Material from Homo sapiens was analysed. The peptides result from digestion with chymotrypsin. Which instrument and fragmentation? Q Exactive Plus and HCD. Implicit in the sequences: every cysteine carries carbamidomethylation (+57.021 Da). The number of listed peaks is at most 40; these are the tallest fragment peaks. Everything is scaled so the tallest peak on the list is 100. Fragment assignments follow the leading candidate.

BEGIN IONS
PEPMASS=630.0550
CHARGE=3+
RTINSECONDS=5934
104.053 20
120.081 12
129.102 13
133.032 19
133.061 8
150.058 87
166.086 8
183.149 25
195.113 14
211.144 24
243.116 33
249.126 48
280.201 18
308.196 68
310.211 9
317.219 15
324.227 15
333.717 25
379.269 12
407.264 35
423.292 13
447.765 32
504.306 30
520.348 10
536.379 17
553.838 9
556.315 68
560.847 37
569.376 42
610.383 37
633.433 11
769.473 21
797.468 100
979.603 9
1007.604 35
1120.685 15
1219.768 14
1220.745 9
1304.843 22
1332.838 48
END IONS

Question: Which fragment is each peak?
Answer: 150.058 y1; 249.126 y2; 556.315 y5; 569.376 b5; 333.717 b6^2+; 797.468 b7; 447.765 b8^2+; 1007.604 b9; 504.306 b9^2+; 1120.685 b10; 560.847 b10^2+; 610.383 b11^2+; 1332.838 b12; 769.473 a7; 979.603 a9; 1304.843 a12; 183.149 internal LP-CO; 195.113 internal PP; 211.144 internal LP; 308.196 internal LPP; 310.211 internal VLP; 324.227 internal PIL; 407.264 internal VLPP; 423.292 internal PILV; 536.379 internal PILVL; 633.433 internal PILVLP; 104.053 Imm-M

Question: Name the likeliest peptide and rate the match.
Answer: TRVVLPMPILVLPPIVM [0.99]

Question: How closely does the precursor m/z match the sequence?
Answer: A theoretical m/z of 630.0557 puts the error at -1.2 ppm.